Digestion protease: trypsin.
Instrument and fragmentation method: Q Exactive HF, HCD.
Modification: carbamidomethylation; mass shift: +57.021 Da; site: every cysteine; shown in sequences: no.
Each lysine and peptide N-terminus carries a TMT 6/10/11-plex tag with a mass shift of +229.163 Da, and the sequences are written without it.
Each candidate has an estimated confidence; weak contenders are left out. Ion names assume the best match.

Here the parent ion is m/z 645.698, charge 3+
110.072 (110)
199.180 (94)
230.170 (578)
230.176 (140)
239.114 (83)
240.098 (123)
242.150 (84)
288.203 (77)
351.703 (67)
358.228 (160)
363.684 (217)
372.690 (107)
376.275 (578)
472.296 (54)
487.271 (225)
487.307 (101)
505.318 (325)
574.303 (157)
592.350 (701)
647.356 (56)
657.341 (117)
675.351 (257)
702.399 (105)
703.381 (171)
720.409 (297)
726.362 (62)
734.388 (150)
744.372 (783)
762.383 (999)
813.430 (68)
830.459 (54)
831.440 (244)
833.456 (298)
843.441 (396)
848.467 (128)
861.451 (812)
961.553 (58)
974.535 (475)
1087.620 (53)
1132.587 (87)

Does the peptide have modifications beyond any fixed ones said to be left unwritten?
The answer is no.

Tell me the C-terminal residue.
That is lysine (K).

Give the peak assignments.
y1 +K 376.275
y2 +E 505.318
y3 +S 592.350
y4 +Q 720.409
y5 +Q 848.467
y6 +L 961.553
b1 +Q 358.228
b2 +E 487.271
b3 +S 574.303
b4 +T 675.351
b5 +S 762.383
b6 +V 861.451
b7 +L 974.535
b8 +L 1087.620
y2-H2O 487.307
y4-H2O 702.399
y4-NH3 703.381
y4-H2O++ 351.703
y5-H2O 830.459
y5-NH3 831.440
b4-H2O 657.341
b5-H2O 744.372
b6-H2O 843.441
a4 647.356
a5 734.388
a6 833.456
internal-LQ 242.150
cleaved tag 230.170

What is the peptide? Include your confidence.
- QESTSVLLQQSEK - very strong

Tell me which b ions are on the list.
b1, b2, b3, b4, b5, b6, b7 and b8.

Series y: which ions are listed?
y1, y2, y3, y4, y5 and y6.